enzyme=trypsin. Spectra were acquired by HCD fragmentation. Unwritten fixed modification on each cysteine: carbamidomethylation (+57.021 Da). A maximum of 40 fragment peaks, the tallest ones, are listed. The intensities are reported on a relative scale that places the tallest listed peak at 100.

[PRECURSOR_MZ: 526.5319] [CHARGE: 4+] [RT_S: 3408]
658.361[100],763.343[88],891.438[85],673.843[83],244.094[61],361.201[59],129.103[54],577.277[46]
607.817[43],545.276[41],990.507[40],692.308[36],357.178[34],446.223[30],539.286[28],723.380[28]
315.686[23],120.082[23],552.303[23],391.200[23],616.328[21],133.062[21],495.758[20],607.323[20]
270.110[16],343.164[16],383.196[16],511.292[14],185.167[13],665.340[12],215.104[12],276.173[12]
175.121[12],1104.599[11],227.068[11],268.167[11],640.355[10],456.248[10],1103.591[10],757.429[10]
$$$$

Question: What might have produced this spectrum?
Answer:
1) FKDPGLVDQLVKADSEWR (99%)

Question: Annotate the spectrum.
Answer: 658.361 is b6, 763.343 is y6, 891.438 is y7, 673.843 is y11^2+, 244.094 is int DQ, 361.201 is y2, 577.277 is y4, 607.817 is y10-NH3^2+, 545.276 is b5, 990.507 is y8, 692.308 is y5, 357.178 is int DQL, 446.223 is y7^2+, 539.286 is y14^3+, 723.380 is y12^2+, 120.082 is immonium F, 552.303 is y9^2+, 391.200 is b3, 616.328 is y10^2+, 495.758 is y8^2+, 607.323 is y10-H2O^2+, 270.110 is int DPG, 343.164 is int VDQ, 383.196 is int DPGL, 215.104 is int VD, 276.173 is b2, 175.121 is y1, 1104.599 is y9 isotope, 268.167 is int PGL, 640.355 is b6-H2O, 456.248 is int LVDQ, 1103.591 is y9, 757.429 is b7

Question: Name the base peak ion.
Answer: The peak at m/z 658.361 is assigned to b6, which represents the first 6 residues (FKDPGL), charge 1+.